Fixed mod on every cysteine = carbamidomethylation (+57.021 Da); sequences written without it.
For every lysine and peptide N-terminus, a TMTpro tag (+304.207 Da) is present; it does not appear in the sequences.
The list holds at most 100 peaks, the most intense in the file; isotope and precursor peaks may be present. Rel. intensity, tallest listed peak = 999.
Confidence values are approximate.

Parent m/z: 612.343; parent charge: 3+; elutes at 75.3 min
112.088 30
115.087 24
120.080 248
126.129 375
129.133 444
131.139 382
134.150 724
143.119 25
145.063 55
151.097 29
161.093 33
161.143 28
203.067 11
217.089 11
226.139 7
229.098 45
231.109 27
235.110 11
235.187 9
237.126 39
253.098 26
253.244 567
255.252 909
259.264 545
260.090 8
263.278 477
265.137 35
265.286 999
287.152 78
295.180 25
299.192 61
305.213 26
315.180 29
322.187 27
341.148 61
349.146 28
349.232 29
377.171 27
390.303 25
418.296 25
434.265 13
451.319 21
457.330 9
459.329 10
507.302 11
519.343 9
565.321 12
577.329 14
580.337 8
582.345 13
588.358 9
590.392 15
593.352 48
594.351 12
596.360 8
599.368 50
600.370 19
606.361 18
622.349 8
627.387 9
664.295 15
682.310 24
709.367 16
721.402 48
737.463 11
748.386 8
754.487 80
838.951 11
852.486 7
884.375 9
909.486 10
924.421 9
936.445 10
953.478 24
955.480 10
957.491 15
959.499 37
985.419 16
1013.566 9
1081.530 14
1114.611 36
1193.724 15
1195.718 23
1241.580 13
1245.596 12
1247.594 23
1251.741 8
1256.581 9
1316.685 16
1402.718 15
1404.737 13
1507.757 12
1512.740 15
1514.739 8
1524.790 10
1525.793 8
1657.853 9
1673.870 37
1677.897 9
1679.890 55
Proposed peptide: ITSDTSGDFRK
Reliability: medium, 65%
Neutral mass: 1834.007 Da
Peaks accounted for: {"112.088": "imm R-NH3", "120.080": "imm F", "126.129": "tag reporter", "129.133": "tag reporter", "131.139": "tag reporter", "134.150": "tag reporter", "305.213": "whole tag", "390.303": "a1", "418.296": "b1", "451.319": "y1", "519.343": "b2", "588.358": "b3-H2O", "590.392": "y2-NH3", "709.367": "y10++", "721.402": "b4", "737.463": "y3-NH3", "754.487": "y3", "852.486": "y4-NH3", "909.486": "b6", "1013.566": "y6", "1081.530": "b8", "1114.611": "y7", "1316.685": "y9"}

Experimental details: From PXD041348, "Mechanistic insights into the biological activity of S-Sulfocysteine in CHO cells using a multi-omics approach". Source organism: Cricetulus griseus. Conditions of this sample: run type: fraction series; strain: CHO-K1 GS; material: cells; extract: tryptic peptides, high pH reversed-phase fraction; fraction: fraction 3. Peptides were produced with trypsin as the protease. Spectrometer: timsTOF Pro.